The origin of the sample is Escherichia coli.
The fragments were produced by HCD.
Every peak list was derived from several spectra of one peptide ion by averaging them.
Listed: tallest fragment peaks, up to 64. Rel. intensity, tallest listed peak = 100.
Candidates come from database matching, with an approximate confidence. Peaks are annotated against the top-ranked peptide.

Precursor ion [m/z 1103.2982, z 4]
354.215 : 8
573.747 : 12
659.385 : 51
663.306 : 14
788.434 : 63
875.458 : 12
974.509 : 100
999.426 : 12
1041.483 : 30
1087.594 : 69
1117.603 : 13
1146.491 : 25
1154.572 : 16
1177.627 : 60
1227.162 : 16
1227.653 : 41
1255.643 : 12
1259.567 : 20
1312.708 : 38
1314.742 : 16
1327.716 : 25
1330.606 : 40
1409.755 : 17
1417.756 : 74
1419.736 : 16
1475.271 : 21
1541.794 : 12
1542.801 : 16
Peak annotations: y6 659.385, y7 +E 788.434, y8 +W 974.509, y9 +L 1087.594, y20++ 1177.627, y21++ +V 1227.162, y25++ 1417.756, y26++ +N(+0.98) 1475.271, b9 999.426, b10 +F 1146.491, b10++ 573.747, b11 +L 1259.567, b12 +A 1330.606, y21++ isotope 1227.653
Rank 1: EFGINHDADFLAMN(+0.98)PNGLVPLLRDDESDLILWESNAIVR
Reliability: 0.65
Other candidates: EFGINHDADFLAMNPN(+0.98)GLVPLLRDDESDLILWESNAIVR [0.25]
Protein: Glutathione S-transferase GstB (gstB, P0ACA7)